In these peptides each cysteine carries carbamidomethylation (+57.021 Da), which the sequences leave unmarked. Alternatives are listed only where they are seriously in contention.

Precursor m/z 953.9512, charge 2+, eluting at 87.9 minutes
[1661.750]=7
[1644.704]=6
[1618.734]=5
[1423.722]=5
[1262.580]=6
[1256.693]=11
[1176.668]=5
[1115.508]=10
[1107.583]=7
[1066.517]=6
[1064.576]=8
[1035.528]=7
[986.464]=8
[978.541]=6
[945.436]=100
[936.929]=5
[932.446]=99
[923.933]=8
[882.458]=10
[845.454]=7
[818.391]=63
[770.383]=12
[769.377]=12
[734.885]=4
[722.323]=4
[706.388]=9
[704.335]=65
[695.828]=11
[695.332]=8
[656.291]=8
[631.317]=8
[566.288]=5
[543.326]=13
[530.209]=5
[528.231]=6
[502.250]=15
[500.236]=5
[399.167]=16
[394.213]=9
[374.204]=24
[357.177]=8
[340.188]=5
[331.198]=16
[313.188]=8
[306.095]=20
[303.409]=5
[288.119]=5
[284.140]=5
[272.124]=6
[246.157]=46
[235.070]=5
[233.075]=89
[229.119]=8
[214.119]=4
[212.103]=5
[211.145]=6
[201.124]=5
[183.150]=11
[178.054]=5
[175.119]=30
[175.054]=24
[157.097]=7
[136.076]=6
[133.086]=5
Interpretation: (+43.01)-LDLDQFESERANAEAR (doubtful, 35%)
Peak annotations:
157.10: b1
175.12: y1
201.12: internal DL-CO
229.12: internal DL
246.16: y2
272.12: b2
357.18: internal LDQ
500.24: b4
502.25: y9^2
631.32: y6
695.33: y12-H2O^2
695.83: y12-NH3^2
704.34: y12^2
722.32: b12-H2O^2
818.39: y14^2
945.44: p-NH3^2
986.46: y9-NH3
1115.51: y10-NH3
1262.58: y11-NH3
1618.73: y14-NH3
1644.70: b14-NH3
1661.75: b14

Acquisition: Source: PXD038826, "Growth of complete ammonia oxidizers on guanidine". Species of origin: Candidatus Nitrospira inopinata. The protease used was trypsin. Instrument: Q Exactive HF; fragmentation: HCD.